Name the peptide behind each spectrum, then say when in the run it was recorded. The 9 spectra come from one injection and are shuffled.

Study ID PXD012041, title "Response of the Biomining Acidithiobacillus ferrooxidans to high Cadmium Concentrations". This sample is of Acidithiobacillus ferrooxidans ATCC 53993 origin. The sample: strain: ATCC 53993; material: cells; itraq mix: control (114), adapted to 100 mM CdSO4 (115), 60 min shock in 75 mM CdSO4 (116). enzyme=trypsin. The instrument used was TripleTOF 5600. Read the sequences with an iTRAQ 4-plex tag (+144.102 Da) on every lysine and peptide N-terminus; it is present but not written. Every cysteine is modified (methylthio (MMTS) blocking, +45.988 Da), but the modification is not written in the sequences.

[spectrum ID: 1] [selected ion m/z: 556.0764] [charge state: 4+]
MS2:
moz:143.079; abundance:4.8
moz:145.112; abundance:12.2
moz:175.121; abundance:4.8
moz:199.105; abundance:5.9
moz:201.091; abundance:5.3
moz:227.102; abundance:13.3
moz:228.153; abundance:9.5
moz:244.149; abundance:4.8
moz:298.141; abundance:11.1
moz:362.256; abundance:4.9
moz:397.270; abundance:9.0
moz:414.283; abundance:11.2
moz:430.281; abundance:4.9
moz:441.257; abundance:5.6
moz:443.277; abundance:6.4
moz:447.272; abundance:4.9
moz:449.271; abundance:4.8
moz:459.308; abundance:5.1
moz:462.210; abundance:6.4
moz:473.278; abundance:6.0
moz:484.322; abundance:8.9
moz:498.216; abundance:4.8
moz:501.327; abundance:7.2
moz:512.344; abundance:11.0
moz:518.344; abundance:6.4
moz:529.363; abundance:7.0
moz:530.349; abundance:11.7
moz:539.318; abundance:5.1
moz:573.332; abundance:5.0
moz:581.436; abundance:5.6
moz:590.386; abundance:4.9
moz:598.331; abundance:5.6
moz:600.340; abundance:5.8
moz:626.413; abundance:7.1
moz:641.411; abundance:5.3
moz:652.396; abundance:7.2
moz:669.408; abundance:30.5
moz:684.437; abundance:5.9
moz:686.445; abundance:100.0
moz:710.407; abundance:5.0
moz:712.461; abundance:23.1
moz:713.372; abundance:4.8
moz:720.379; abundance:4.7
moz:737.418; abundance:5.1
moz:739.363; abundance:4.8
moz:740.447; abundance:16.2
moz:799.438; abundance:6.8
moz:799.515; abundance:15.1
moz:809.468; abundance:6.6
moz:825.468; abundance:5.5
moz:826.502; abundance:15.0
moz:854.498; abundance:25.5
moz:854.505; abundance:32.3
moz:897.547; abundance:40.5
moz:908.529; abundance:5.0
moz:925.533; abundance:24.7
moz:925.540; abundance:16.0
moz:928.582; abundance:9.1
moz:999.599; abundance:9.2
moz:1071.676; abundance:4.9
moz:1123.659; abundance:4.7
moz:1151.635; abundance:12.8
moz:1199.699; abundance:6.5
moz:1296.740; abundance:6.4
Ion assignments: y1 175.121; PE internal 227.102; APE internal 298.141; b2-17 397.270; y2-17 430.281; PEAAE internal 498.216; y3-17 501.327; y3 518.344; y10^2 600.340; b5-17 652.396; b5 669.408; y5 686.445; a6 712.461; b6 740.447; y6 799.515; a7 826.502; b7 854.498; b8 925.533; y7 928.582; y8 999.599; b10 1151.635; y10 1199.699; y11 1296.740
Match: IRPASANAPEAAEIPAAKR (confidence 99%)
tR = 58.8 min

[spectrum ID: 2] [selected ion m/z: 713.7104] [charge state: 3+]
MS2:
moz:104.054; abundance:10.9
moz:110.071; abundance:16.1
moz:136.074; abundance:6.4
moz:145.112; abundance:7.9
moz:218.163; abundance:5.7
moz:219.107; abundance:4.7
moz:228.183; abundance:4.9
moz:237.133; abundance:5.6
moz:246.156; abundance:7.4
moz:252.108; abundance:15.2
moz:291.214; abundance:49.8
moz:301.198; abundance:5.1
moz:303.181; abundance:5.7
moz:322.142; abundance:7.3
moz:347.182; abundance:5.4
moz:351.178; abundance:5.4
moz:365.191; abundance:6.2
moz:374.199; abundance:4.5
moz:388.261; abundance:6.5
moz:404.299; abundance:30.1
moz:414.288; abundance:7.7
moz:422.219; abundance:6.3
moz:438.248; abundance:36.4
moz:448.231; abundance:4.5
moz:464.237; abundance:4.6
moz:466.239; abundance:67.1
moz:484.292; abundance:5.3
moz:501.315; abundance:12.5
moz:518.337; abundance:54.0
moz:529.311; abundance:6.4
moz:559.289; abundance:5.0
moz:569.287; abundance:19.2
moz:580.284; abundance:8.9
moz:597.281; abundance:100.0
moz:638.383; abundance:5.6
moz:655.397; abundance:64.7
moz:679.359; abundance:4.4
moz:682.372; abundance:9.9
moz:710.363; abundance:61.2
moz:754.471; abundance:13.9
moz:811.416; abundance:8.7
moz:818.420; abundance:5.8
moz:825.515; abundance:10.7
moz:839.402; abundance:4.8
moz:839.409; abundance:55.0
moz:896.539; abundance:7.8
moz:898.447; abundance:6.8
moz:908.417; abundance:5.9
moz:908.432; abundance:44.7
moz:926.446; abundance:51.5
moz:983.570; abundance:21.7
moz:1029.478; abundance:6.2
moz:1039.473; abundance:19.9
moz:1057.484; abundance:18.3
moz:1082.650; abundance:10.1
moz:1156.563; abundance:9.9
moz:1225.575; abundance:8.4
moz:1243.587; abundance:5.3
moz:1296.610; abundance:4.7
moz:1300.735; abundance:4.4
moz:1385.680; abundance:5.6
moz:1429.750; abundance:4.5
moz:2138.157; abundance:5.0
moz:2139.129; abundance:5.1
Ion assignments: Imm-M 104.054; Imm-H 110.071; Imm-Y 136.074; a1 218.163; VH internal 237.133; b1 246.156; HN internal 252.108; y1 291.214; b2 303.181; VHN internal 351.178; HNI internal 365.191; y2 404.299; a3 438.248; b3-18 448.231; b3 466.239; y3-17 501.315; y3 518.337; a4 569.287; b4 597.281; y4-17 638.383; y4 655.397; a5 682.372; b5 710.363; y5 754.471; a6 811.416; y6 825.515; b6 839.409; y7 896.539; a7 898.447; b7-18 908.432; b7 926.446; y8 983.570; b8-18 1039.473; b8 1057.484; y9 1082.650; b9 1156.563; b10-18 1225.575; b10 1243.587; b11-18 1296.610; y11 1300.735; b12 1385.680; y12 1429.750; p 2139.129
Match: TGYMIESMVSAAVHNIK (confidence 99%)
tR = 149.2 min

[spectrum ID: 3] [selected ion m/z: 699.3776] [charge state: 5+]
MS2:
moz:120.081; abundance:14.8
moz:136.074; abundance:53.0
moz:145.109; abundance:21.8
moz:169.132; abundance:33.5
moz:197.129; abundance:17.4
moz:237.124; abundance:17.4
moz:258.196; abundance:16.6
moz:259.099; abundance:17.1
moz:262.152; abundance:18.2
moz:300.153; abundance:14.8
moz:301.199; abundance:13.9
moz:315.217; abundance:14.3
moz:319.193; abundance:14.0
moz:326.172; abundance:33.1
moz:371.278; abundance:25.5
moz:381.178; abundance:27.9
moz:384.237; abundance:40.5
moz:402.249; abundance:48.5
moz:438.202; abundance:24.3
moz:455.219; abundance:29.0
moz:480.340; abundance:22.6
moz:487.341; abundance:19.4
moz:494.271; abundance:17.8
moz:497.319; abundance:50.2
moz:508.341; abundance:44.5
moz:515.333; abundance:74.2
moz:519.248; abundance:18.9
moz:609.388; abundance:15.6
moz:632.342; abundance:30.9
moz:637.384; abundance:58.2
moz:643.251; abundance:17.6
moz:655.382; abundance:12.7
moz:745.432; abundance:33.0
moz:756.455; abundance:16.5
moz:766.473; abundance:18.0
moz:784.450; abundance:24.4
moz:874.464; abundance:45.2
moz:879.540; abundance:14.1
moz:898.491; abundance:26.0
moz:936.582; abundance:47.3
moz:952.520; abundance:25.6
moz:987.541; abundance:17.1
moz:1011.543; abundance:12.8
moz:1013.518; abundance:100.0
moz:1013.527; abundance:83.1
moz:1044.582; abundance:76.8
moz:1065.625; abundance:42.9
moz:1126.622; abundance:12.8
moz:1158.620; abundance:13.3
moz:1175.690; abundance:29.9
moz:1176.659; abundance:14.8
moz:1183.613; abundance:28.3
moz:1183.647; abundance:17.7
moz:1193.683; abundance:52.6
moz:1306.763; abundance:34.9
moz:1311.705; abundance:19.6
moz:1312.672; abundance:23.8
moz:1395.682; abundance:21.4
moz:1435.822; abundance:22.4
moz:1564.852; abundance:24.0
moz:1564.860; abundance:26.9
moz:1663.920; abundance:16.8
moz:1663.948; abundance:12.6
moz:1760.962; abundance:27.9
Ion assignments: Imm-F 120.081; Imm-Y 136.074; whole tag 145.109; VP-28 internal 169.132; VP internal 197.129; b1 258.196; b4^2 319.193; PVE internal 326.172; b2 371.278; PVEE internal 455.219; a3 480.340; y4 494.271; b3 508.341; a4 609.388; b4 637.384; a5 756.455; y5 766.473; b5 784.450; y6 879.540; b7 898.491; y7 936.582; b8 1013.518; y8 1065.625; b9 1126.622; y9-17 1176.659; b10 1183.613; y9 1193.683; y10 1306.763; b11 1312.672; b12-18 1395.682; y11 1435.822; y12 1564.852; y13 1663.920; y14 1760.962
Match: IIHEFGGDIGETYGVPVEEIQEGIKYGVR (confidence 99%)
Probably co-isolated: GLSLPPADGVGLEILQESR/3 at m/z 699.05, with y2 262.152; b2 315.217; b3 402.249; b4 515.333; y5 632.342; y7 874.464; b9 952.520
tR = 144.9 min

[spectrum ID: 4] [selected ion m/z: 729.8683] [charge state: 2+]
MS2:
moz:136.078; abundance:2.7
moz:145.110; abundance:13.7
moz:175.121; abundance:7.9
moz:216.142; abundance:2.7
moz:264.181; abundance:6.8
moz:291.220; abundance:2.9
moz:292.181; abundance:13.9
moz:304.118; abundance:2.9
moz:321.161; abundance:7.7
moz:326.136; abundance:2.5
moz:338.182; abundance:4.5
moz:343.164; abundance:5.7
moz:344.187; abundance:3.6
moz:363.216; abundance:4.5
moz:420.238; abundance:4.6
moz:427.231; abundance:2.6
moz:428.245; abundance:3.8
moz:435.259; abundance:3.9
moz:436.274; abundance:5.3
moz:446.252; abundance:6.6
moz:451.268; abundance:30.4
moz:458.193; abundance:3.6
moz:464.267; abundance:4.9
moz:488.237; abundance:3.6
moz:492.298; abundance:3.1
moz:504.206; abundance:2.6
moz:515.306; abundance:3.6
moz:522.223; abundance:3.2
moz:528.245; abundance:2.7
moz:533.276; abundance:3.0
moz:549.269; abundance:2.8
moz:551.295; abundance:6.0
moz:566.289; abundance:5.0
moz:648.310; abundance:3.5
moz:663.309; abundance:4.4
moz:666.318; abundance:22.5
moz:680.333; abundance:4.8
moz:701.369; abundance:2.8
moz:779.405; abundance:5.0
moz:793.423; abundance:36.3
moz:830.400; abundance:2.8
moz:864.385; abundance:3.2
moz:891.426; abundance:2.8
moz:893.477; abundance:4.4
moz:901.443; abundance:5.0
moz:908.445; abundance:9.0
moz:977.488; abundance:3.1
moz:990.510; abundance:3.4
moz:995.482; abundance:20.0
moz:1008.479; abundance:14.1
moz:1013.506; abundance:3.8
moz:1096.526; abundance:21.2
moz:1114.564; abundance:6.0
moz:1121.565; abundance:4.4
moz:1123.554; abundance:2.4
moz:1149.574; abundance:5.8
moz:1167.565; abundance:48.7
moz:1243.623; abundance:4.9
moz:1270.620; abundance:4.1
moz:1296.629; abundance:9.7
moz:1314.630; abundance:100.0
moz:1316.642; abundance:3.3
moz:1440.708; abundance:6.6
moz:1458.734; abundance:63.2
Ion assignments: Imm-Y 136.078; whole tag 145.110; y1 175.121; a1 264.181; b1 292.181; y2-17 321.161; y2 338.182; DLN internal 343.164; b2 363.216; a3 436.274; b3-18 446.252; y3 451.268; DLND internal 458.193; b3 464.267; b4-18 533.276; y4-17 549.269; b4 551.295; y4 566.289; b5-18 648.310; y5-17 663.309; b5 666.318; y5 680.333; b6 779.405; y6 793.423; y7-17 891.426; y7 908.445; y8 995.482; b8 1008.479; y9 1096.526; b9 1121.565; y10-18 1149.574; y10 1167.565; p 1458.734
Match: FATSDLNDLYR (confidence 99%)
tR = 91.2 min

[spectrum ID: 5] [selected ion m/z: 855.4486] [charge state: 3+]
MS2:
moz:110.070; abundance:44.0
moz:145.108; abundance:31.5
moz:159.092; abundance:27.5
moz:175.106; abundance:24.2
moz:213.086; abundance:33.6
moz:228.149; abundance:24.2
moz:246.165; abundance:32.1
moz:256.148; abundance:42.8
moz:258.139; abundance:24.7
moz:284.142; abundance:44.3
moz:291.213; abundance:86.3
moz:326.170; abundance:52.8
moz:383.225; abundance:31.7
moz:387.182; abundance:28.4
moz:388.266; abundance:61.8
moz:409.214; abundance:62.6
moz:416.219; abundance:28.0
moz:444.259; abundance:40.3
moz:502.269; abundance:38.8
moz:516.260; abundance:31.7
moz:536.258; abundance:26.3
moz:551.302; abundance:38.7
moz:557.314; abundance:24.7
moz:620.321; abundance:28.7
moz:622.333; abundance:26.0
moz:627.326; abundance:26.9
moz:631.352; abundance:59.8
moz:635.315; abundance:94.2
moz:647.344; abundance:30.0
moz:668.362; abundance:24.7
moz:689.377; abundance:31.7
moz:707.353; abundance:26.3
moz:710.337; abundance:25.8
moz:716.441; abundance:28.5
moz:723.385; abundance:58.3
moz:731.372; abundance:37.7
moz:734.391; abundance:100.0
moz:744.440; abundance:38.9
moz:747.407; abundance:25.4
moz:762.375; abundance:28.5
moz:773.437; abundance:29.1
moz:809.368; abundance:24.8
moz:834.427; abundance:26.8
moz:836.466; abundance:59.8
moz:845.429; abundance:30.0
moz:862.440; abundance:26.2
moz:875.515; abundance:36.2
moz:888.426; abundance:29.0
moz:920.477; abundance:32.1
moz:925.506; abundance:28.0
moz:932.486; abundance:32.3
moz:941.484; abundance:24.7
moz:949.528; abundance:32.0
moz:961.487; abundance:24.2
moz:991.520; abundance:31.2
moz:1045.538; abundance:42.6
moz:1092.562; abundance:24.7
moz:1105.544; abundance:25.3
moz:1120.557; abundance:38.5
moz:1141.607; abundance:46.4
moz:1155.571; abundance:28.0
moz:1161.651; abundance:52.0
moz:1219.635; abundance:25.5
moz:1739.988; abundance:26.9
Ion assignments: Imm-W 159.092; y1 291.213; PEV internal 326.170; b2 409.214; y3 551.302; y4 622.333; b4 635.315; y5 723.385; b5 734.391; y6 836.466; b6 920.477; b7 991.520; b8 1120.557; y9 1161.651
Match: TYPEVWAEPWPDLLTAMEK (confidence 99%)
tR = 183.4 min

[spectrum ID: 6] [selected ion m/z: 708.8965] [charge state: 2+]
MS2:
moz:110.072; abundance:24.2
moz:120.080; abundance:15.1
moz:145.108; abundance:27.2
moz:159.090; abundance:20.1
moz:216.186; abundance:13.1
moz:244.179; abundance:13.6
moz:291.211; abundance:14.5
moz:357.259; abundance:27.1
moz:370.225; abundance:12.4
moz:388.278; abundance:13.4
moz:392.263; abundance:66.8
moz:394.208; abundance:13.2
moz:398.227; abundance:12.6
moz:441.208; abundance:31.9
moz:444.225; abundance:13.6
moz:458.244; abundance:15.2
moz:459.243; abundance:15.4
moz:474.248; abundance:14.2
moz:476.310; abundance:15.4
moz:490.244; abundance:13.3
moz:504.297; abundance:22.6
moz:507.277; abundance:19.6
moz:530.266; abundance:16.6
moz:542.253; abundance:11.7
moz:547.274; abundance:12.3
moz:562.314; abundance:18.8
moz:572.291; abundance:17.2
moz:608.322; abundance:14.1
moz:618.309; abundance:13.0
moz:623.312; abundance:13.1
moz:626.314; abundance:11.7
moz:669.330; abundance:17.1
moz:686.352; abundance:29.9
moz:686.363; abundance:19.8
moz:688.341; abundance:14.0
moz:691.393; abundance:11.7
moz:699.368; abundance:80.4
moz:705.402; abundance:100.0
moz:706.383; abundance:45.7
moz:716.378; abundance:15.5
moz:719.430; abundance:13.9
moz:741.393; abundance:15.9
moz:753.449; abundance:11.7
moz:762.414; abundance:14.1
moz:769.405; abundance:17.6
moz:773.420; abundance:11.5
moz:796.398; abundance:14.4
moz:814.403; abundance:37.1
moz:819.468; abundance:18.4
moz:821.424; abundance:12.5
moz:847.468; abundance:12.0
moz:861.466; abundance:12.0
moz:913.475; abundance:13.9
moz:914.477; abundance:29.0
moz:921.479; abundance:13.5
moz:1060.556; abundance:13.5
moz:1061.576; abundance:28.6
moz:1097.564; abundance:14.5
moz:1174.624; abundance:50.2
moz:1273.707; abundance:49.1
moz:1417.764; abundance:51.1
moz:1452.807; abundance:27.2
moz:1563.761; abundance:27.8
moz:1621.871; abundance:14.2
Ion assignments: Imm-F 120.080; whole tag 145.108; a1 216.186; b1 244.179; b2 357.259; y4-17 441.208; y4 458.244; y7 699.368; y8-18 796.398; y8 814.403; y9 913.475; y10 1060.556
Match: VLFVDGALPGER (confidence 99%)
tR = 108.0 min

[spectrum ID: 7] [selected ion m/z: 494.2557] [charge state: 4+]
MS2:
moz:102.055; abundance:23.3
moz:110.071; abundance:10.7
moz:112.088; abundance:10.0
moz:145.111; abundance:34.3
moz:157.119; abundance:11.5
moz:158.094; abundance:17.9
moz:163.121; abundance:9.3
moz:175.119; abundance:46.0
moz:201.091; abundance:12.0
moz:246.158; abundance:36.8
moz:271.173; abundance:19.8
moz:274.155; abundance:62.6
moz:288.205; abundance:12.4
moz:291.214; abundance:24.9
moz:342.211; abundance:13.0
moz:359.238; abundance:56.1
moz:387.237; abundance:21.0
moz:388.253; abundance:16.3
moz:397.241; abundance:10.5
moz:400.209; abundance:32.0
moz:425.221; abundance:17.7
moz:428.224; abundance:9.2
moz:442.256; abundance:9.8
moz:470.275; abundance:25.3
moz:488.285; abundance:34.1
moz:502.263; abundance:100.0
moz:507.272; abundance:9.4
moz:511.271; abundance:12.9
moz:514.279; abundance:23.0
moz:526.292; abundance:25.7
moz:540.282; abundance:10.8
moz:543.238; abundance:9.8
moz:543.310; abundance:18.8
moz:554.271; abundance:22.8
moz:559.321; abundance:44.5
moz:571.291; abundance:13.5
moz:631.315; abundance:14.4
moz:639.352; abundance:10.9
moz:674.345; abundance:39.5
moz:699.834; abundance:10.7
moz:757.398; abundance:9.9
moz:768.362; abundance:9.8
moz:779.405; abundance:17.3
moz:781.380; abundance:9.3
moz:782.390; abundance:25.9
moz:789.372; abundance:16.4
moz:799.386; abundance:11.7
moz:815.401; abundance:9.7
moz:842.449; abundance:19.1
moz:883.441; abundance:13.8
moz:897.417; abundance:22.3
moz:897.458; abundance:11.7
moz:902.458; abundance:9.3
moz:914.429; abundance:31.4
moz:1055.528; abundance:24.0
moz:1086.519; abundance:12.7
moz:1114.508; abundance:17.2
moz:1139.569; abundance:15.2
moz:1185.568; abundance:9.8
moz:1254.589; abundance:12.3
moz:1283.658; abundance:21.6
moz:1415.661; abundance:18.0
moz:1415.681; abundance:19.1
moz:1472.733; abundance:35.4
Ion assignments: Imm-E 102.055; Imm-R-17 112.088; whole tag 145.111; y1-17 158.094; y1 175.119; a1 246.158; y2-17 271.173; b1 274.155; y2 288.205; y3-17 342.211; y3 359.238; b2 387.237; y4-18 470.275; y4 488.285; b3 502.263; y5 559.321; ERRE internal 571.291; b4 631.315; y6 674.345; b10-17^2 699.834; y7 789.372; b12-18^2 799.386; y8 902.458; b7-17 1055.528; b9-17 1283.658; b10 1415.681; y12 1472.733
Match: EIDERRELDDAEALR (confidence 99%)
tR = 64.8 min

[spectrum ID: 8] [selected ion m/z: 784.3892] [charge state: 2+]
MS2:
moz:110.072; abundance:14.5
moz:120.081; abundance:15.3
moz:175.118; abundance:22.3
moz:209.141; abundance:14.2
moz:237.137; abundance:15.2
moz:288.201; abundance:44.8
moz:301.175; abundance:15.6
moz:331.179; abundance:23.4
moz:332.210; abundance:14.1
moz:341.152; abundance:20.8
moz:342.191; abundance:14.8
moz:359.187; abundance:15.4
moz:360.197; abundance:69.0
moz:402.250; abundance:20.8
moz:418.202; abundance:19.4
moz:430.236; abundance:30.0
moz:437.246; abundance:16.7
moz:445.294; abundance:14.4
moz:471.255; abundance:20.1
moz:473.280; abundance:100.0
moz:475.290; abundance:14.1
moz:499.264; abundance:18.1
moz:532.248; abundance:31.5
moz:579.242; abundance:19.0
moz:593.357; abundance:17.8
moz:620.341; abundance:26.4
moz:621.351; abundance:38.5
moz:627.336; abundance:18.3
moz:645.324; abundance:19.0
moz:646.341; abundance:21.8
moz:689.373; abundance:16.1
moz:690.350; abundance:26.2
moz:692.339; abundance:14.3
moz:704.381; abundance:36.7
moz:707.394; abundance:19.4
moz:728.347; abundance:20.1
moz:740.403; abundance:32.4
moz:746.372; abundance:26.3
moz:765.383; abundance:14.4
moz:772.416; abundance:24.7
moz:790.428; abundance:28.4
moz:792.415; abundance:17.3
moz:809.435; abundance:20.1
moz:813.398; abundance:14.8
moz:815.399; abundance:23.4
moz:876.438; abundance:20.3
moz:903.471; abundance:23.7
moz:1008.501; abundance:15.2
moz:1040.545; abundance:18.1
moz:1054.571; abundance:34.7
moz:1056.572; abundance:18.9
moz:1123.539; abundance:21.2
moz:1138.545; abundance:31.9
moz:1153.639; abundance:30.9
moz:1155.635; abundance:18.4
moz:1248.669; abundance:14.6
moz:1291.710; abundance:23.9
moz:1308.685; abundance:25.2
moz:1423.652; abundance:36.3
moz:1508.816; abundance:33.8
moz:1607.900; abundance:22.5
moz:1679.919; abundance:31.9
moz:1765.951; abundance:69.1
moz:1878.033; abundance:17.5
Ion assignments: y1 175.118; y2 288.201; b2 331.179; a3 402.250; b3 430.236; b4 579.242; y6 704.381; y8 876.438; y10 1138.545
Match: DAVCIGDSITDLR (confidence 99%)
tR = 108.1 min

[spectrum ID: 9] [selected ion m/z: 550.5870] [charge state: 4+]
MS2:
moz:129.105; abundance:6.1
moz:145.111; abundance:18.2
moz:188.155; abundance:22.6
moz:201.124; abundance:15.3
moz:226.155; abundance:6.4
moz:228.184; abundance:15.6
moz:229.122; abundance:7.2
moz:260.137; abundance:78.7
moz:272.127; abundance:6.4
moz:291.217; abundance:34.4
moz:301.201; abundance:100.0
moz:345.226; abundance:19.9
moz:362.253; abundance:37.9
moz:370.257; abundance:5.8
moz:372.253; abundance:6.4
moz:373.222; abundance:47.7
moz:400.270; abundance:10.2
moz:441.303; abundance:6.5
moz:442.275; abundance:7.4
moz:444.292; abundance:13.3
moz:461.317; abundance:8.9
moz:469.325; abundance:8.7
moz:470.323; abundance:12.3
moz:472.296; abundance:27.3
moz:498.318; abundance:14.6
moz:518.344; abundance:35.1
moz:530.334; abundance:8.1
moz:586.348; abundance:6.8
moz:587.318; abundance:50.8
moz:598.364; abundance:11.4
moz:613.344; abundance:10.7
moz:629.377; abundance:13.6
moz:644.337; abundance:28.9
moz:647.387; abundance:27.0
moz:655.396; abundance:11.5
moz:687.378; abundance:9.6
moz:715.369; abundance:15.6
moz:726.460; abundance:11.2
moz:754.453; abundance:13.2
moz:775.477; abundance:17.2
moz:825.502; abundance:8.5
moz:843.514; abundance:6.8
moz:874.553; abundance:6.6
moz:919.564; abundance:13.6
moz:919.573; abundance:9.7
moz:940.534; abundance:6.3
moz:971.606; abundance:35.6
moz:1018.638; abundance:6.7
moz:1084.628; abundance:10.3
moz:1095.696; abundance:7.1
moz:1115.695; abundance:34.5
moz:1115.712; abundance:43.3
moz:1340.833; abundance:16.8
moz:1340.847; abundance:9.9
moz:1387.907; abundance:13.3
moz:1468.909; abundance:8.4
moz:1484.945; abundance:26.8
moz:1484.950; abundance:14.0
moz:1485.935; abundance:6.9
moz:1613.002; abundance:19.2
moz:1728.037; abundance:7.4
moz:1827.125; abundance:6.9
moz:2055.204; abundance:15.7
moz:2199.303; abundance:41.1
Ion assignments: whole tag 145.111; b1 260.137; VDG internal 272.127; y1 291.217; a2 345.226; y2 362.253; PK internal 370.257; b2 373.222; a3 444.292; y3 461.317; KPV internal 469.325; b3 472.296; GAPK internal 498.318; y4 518.344; b4 587.318; y5-18 629.377; b5 644.337; y5 647.387; PVKEG internal 655.396; a6 687.378; b6 715.369; y6 919.573; y7 1018.638; b8 1084.628; y8 1115.695; y9 1387.907; y10 1484.950; y12 1613.002; y13 1728.037; y14 1827.125
Match: DLVDGAPKPVKEGVAK (confidence 99%)
tR = 61.0 min